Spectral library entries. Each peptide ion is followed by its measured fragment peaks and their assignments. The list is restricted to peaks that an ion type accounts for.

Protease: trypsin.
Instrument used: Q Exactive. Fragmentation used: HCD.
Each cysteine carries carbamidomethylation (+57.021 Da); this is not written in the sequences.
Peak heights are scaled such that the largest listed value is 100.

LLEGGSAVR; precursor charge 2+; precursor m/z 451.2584
72.081 = 50 = imm(V)
84.045 = 12 = imm(E-H2O)
86.097 = 100 = imm(L/I)
102.055 = 5 = imm(E)
158.092 = 7 = y1-NH3
175.118 = 23 = y1
199.180 = 77 = a2
215.138 = 5 = internal LE-CO
227.174 = 27 = b2
243.132 = 5 = internal LE
345.224 = 5 = y3
432.255 = 9 = y4
442.252 = 8 = parent-H2O^2
489.278 = 4 = y5
546.297 = 34 = y6
657.326 = 5 = y7-H2O
675.339 = 78 = y7
788.419 = 9 = y8
Conf.: firm, 99%

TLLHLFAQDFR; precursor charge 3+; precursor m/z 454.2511
101.071 = 23 = imm(Q)
110.071 = 26 = imm(H)
120.080 = 48 = imm(F)
175.118 = 23 = y1
187.143 = 100 = a2
197.128 = 3 = b2-H2O
215.138 = 17 = b2
223.154 = 16 = internal LH-CO
251.149 = 54 = internal LH
305.159 = 4 = y2-NH3
322.186 = 91 = y2
354.214 = 4 = b6-H2O^2
364.233 = 26 = internal LLH
437.210 = 20 = y3
465.281 = 6 = b4
517.258 = 15 = y8^2
548.238 = 6 = y4-NH3
565.269 = 17 = y4
636.303 = 18 = y5
725.431 = 7 = b6
766.349 = 5 = y6-NH3
783.373 = 32 = y6
896.463 = 38 = y7
Conf.: firm, 99%

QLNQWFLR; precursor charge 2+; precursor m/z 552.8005
84.045 = 7 = imm(Q-NH3)
86.097 = 100 = imm(L/I)
101.071 = 10 = a1
120.081 = 8 = imm(F)
175.118 = 13 = y1
214.154 = 8 = a2
224.139 = 2 = b2-H2O
242.149 = 41 = b2
288.201 = 2 = y2
356.193 = 2 = b3
435.270 = 6 = y3
543.795 = 12 = parent-H2O^2
621.345 = 5 = y4
749.407 = 2 = y5
863.446 = 12 = y6
Conf.: firm, 99%

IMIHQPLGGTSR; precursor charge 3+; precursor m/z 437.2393
101.071 = 4 = imm(Q)
104.053 = 6 = imm(M)
110.071 = 18 = imm(H)
175.118 = 10 = y1
217.136 = 39 = a2
223.154 = 2 = internal IH-CO
230.118 = 3 = y5-H2O^2
245.131 = 12 = b2
251.149 = 25 = internal IH
262.150 = 2 = y2
266.123 = 27 = internal HQ
312.170 = 7 = b5^2
344.191 = 3 = y7^2
363.195 = 5 = y3
379.208 = 22 = internal IHQ
382.189 = 16 = internal MIH
399.214 = 12 = y8-H2O^2
420.219 = 9 = y4
459.230 = 17 = y5-H2O
476.750 = 24 = y9^2
477.240 = 100 = y5
495.269 = 5 = b4
510.247 = 16 = internal MIHQ
524.777 = 5 = b10^2
533.291 = 8 = y10^2
598.812 = 16 = y11^2
623.329 = 23 = b5
669.365 = 4 = y7-H2O
687.375 = 79 = y7
720.378 = 5 = b6
798.411 = 7 = y8-NH3
815.432 = 26 = y8
952.484 = 4 = y9
Conf.: firm, 99%

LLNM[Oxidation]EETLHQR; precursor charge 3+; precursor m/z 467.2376
101.071 = 24 = imm(Q)
110.071 = 15 = imm(H)
158.092 = 28 = y1-NH3
175.118 = 67 = y1
199.180 = 100 = a2
227.174 = 21 = b2
303.176 = 30 = y2
440.237 = 38 = y3
498.245 = 16 = y8-CH4SO^2
530.246 = 27 = y8^2
553.315 = 17 = y4
555.265 = 35 = y9-CH4SO^2
578.266 = 25 = y9-H2O^2
578.752 = 21 = y9-NH3^2
587.267 = 56 = y9^2
643.809 = 30 = y10^2
654.364 = 21 = y5
783.411 = 19 = y6
912.447 = 34 = y7
Conf.: firm, 99%